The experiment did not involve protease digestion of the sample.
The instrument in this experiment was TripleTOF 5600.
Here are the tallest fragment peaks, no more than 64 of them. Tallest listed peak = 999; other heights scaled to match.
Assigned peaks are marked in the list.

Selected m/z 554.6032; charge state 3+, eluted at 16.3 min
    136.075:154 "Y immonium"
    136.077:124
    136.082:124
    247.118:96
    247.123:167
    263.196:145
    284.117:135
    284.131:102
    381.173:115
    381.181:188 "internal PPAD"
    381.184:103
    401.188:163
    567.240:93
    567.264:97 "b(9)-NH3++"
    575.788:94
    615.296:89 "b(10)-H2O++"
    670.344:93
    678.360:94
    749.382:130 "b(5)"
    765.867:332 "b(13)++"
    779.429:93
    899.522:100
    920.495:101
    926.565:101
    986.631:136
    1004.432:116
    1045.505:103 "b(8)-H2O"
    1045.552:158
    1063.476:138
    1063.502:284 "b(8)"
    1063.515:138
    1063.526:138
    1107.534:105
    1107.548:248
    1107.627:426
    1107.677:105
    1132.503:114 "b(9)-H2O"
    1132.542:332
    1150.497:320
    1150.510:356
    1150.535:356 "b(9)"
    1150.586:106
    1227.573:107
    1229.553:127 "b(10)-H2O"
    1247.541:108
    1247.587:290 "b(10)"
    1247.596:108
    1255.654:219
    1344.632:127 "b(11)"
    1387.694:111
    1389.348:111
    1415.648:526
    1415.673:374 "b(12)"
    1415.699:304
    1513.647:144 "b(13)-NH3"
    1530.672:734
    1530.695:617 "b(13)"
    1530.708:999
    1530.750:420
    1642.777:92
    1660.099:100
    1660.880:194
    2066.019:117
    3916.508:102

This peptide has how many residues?
Length: 14 residues.

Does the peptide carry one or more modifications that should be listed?
Negative.

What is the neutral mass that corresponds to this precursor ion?
The neutral mass is 1660.788 Da, from (m/z − 1.00728) × 3.

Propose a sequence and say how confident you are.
{"KDRWYQADSPPADL": "confident, 98%"}

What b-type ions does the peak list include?
b5, b8, b9, b10, b11, b12 and b13.

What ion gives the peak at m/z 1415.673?
What appears at m/z 1415.673 is b(12), namely the first 12 residues (KDRWYQADSPPA), charge 1+.

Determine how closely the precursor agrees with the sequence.
The calculated m/z equals 554.6021; accordingly, the error equals +1.9 ppm.

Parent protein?
45 kDa calcium-binding protein (SDF4, Q9BRK5), residues 201 to 214.